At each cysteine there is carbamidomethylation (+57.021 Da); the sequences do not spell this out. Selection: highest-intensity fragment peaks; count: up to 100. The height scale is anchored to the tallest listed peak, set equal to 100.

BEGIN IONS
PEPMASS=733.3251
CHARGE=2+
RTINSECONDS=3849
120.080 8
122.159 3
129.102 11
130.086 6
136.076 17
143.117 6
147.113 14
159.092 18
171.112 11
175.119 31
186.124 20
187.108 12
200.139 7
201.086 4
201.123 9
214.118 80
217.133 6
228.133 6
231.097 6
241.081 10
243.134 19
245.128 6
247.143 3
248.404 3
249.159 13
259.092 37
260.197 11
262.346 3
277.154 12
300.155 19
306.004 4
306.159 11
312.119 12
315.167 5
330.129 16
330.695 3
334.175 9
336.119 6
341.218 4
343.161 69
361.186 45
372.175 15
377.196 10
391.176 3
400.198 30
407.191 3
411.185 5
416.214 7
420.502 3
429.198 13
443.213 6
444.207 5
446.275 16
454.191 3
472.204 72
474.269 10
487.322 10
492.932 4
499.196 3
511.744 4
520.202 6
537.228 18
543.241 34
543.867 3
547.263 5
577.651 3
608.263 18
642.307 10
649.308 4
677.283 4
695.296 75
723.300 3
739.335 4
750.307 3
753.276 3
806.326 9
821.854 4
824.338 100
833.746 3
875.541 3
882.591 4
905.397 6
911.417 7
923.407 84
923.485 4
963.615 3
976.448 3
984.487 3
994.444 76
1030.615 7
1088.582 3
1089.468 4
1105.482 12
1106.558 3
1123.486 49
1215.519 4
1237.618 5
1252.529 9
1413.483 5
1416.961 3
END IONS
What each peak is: y(1) = 175.119, y(2) = 306.159, y(3) = 377.196, y(4) = 537.228, y(5) = 608.263, y(6) = 695.296, y(7) = 824.338, y(8) = 923.407, y(9) = 994.444, y(10) = 1123.486, y(11) = 1252.529, b(2) = 214.118, b(3) = 343.161, b(4) = 472.204, b(5) = 543.241, b(6) = 642.307, y(4)-NH3 = 520.202, y(6)-H2O = 677.283, y(7)-H2O = 806.326, y(8)-H2O = 905.397, y(10)-H2O = 1105.482, b(4)-H2O = 454.191, b(9)-H2O = 911.417, a(2) = 186.124, a(3) = 315.167, a(4) = 444.207, internal AV-CO = 143.117, internal AV = 171.112, internal EA = 201.086, internal EE-CO = 231.097, internal EE-H2O = 241.081, internal LE = 243.134, internal EE = 259.092, internal EAV = 300.155, internal EEA-H2O = 312.119, internal EEA = 330.129, internal LEE = 372.175, internal EEAV = 429.198, internal LEEA = 443.213
Proposed peptide: [+43.0058]-GLEEAVESACAMR, probability 99%
PTMs: carbamylation on the N-terminus
Calculated mass: 1464.6337 Da
Intensity explained: 70%
Backbone bonds with an ion: 11 of 12
Source protein: Isoleucine--tRNA ligase, mitochondrial (IARS2, Q9NSE4)
Organism: Homo sapiens
Neutral mass: 1464.636 Da
Order not fixed by the main ion series: G1-L2

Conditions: Source species: Homo sapiens. The sample: clinical group: histologically normal; time: adult; material: CD4+ T cells; extract: basic reversed-phase peptide fractionation; method: basic reversed-phase fractionation, LTQ Orbitrap Elite; fraction: 17. Fragmentation used: HCD.